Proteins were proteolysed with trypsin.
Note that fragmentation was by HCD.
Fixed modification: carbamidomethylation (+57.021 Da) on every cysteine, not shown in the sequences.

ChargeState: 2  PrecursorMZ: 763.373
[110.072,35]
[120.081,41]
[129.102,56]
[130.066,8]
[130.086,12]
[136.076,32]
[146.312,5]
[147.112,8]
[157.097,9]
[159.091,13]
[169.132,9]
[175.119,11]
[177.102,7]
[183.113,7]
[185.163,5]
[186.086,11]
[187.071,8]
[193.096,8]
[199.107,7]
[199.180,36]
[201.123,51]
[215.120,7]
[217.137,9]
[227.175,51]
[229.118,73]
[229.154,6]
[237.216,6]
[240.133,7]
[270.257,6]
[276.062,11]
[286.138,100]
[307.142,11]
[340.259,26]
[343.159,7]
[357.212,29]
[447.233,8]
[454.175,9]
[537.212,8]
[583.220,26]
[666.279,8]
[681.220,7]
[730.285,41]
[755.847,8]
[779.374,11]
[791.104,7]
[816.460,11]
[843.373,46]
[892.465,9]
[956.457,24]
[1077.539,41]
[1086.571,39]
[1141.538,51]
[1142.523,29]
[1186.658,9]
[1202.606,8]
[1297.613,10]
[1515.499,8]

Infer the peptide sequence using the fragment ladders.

The precursor is at m/z 763.373, its charge is 2+, and its neutral mass is 1524.731 Da.

y-ion ladder, read starting at the C-terminus, from H2O plus a proton (19.018):
y1 147.112: +128.094 = K
y2 307.142: +160.030 = C(+57.02)
y3 454.175: +147.033 = M(+15.99)
y4 583.220: +129.045 = E
y5 730.285: +147.065 = F
y6 843.373: +113.088 = L/I
y7 956.457: +113.084 = L/I
y9 1141.538: +185.081 = a gap (could be A + N, or G + Q, in either order)
y11 1297.613: +156.075 = a gap (could be G + V, in either order)
Last y -> MH+ (whole peptide): 228.13 = a gap (could be D + L/I, or E + V, in either order)

Start at 1.007 (a proton) and follow the b series from the N-terminus:
b2 229.118: +228.111 = a gap (could be D + L/I, or E + V, or M + P, in either order)
b3 286.138: +57.020 = G

Between the cleavages of b 286.138 and y 1141.538, by the precursor mass: 99.07 = V

The steps fix (228.111 Da)GV(185.081 Da)LLFEM[Oxidation]CK, where a mass stands for residues that they leave open. Leu and Ile weigh the same, so both are written L.

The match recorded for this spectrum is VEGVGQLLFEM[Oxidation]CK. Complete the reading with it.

VE weighs 228.111, for the gap of 228.111.
GQ weighs 185.080, for the gap of 185.081.
Peptide mass: 1524.732 Da (calculated).

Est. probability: 99%
Annotated peaks: {"286.14": "b3", "229.12": "b2", "129.10": "y1-H2O", "1141.54": "y9", "227.18": "int. LL", "201.12": "a2", "843.37": "y6", "730.29": "y5", "1077.54": "y9-CH4SO", "120.08": "immonium F", "199.18": "int. LL-CO", "583.22": "y4", "956.46": "y7", "130.09": "y1-NH3", "186.09": "int. GQ", "779.37": "y6-CH4SO", "307.14": "y2", "1297.61": "y11", "454.18": "y3", "157.10": "int. GV", "187.07": "int. EG", "147.11": "y1", "343.16": "int. EGVG"}